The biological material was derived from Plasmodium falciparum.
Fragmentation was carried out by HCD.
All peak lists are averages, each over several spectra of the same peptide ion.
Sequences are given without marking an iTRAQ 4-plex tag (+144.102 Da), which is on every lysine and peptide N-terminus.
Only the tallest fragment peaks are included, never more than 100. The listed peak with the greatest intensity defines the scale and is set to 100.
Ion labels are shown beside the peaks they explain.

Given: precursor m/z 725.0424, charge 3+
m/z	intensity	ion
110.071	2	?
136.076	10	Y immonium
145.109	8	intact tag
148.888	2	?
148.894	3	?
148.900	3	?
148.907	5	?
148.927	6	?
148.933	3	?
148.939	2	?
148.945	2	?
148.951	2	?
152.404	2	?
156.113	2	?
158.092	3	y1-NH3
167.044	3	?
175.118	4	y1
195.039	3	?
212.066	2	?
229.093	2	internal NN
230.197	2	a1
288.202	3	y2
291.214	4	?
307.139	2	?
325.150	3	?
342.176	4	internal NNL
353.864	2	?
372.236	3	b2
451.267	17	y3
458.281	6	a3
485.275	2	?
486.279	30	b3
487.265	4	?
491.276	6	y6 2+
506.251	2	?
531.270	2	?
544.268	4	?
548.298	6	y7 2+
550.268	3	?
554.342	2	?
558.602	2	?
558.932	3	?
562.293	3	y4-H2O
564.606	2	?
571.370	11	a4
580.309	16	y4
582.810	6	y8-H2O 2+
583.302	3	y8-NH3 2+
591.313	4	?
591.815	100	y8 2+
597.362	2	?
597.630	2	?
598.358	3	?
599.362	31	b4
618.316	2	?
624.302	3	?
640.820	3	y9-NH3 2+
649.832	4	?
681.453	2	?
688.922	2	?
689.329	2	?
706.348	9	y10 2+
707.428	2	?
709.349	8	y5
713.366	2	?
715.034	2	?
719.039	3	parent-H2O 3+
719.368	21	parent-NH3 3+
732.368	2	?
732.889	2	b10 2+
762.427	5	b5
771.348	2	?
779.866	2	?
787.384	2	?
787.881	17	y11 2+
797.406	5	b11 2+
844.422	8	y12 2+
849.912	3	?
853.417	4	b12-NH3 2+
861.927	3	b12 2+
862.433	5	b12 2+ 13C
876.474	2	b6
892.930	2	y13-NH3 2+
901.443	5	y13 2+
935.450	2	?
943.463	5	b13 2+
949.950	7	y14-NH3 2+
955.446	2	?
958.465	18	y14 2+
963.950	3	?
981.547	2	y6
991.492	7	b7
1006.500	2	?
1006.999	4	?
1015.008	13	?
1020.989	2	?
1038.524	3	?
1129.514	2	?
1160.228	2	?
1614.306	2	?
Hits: {"INNLYNDSNKEEYIR": "99%"}
Modifications: only the fixed ones
Elemental formula: C89[13C]6H149N25[15N]2O31
Monoisotopic mass: 2172.1055 Da
Matched intensity: 73%